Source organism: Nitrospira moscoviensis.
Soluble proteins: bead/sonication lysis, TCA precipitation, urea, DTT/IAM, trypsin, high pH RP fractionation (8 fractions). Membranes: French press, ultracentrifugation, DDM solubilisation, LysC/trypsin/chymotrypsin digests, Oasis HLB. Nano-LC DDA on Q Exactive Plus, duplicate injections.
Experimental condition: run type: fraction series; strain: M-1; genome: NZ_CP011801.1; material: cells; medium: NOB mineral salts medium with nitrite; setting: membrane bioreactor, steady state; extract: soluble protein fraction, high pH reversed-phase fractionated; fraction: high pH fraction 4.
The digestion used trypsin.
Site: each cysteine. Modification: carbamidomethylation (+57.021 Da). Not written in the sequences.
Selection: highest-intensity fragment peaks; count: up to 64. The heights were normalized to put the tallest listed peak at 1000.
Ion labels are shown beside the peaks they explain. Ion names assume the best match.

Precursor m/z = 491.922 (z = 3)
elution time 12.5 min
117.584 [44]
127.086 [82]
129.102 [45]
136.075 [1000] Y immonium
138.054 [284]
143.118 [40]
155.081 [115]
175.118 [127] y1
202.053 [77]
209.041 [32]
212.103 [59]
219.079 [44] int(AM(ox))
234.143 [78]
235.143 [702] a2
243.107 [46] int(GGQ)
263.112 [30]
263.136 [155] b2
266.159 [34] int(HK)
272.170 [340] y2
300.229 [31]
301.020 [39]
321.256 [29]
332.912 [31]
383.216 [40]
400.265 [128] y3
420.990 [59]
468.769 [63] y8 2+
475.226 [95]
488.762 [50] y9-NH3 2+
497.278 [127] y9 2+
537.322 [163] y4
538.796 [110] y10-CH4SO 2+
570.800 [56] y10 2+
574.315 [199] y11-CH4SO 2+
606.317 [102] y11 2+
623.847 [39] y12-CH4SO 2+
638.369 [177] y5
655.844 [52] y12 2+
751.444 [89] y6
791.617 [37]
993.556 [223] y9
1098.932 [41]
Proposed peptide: YVAM(ox)GGQITHKPR (confidence 0.99)
Mods: oxidation on M4
Molecular formula: C64H104N20O18S
Monoisotopic mass: 1472.7558 Da
Intensity explained: 76%
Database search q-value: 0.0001
Protein match: Putative Nitrite oxidoreductase, cytochrome c containing membrane subunit (NITMOv2_3640, A0A0K2GHE3)
Location: 334-346
Organism: Nitrospira moscoviensis
Residues whose order the peaks leave open: G6-Q7